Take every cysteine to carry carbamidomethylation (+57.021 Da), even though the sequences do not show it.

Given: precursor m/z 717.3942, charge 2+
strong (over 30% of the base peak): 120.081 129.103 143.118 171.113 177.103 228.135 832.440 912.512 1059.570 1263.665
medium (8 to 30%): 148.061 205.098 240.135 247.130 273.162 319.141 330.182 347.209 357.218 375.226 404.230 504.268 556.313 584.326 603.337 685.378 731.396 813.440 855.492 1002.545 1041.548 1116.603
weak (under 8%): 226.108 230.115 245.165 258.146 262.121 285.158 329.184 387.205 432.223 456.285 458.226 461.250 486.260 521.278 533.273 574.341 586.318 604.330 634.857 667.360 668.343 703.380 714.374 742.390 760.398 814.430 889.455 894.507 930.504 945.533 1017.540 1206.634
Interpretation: GIGFGGLTQVEKVE (confidence 90%)
PTMs: none
Precursor error: +12.3 ppm
Bonds covered: 12 of 13
Stretches of unproven order: G1-I2
Assignments: 143.118 (a2), 1059.570 (y10), 228.135 (b3), 120.081 (F immonium), 171.113 (b2), 1263.665 (y12), 832.440 (y7), 177.103 (internal-GF-CO), 375.226 (y3), 504.268 (y4), 240.135 (internal-EK-H2O), 247.130 (y2), 404.230 (a5), 1002.545 (y9), 603.337 (y5), 148.061 (y1), 1041.548 (b11-H2O), 205.098 (internal-GF), 731.396 (y6), 357.218 (y3-H2O), 584.326 (b7-H2O), 319.141 (internal-GFGG), 262.121 (internal-GFG), 329.184 (internal-TQV), 458.226 (internal-TQVE), 814.430 (y7-H2O), 258.146 (internal-EK), 1206.634 (y11), 456.285 (internal-VEKV), 945.533 (y8), 230.115 (internal-TQ), 432.223 (b5), 714.374 (y6-NH3), 486.260 (y4-H2O), 634.857 (b13-H2O++), 930.504 (b10), 521.278 (y10-H2O++), 703.380 (b8)

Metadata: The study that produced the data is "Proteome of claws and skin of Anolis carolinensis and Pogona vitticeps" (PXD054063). Organisms in this study: Anolis carolinensis and Pogona vitticeps. Conditions of this sample: material: back skin. Digestion of the proteins employed trypsin. MS instrument: Orbitrap Exploris 480 | fragmentation: HCD.